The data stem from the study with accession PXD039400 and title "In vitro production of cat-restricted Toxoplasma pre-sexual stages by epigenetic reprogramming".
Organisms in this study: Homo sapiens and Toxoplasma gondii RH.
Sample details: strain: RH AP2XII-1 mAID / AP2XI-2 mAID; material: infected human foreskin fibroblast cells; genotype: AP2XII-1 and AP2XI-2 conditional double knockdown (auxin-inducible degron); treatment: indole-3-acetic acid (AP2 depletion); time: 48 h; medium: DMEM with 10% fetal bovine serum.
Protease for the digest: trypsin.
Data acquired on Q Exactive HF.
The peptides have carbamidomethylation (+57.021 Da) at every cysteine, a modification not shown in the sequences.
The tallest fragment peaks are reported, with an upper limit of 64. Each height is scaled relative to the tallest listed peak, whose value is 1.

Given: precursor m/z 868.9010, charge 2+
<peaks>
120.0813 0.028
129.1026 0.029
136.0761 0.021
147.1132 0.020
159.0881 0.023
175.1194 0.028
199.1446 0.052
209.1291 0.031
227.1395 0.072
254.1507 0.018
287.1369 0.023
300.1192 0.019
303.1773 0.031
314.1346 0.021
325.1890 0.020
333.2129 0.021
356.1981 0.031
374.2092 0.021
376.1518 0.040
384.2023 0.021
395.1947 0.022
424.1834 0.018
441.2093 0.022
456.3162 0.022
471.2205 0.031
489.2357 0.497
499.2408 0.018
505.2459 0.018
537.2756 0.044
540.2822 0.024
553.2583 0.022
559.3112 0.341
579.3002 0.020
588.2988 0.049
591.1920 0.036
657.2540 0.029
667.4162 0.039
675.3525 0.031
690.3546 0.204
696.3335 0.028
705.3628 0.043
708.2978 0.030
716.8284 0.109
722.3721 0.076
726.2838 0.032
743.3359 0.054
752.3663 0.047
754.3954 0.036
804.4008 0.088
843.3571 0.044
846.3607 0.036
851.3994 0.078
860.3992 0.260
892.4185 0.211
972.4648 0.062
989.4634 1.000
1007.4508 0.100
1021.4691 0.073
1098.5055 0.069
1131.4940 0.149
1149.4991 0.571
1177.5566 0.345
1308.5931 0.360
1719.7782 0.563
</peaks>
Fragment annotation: y1 at 147.11 | y3 at 333.21 | y5 at 559.31 | y6 at 690.35 | y8 at 892.42 | y9 at 989.46 | y10 at 1149.50 | b2 at 227.14 | b3 at 374.21 | b4 at 489.24 | b5 at 588.30 | y1-H2O at 129.10 | y10-H2O at 1131.49 | b2-H2O at 209.13 | b3-H2O at 356.20 | b4-H2O at 471.22 | a2 at 199.14 | int PSD at 300.12 | int PES at 314.13 | int PSDMPE at 657.25 | imm F at 120.08
Best match: (+26.02)-LSFDVCPSDMPESVK
Match probability: 90%
PTMs: an acetaldehyde adduct on the N-terminus | Calculated mass: 1735.7797 Da | Precursor error: +4.5 ppm | Bonds covered: 10 of 14 | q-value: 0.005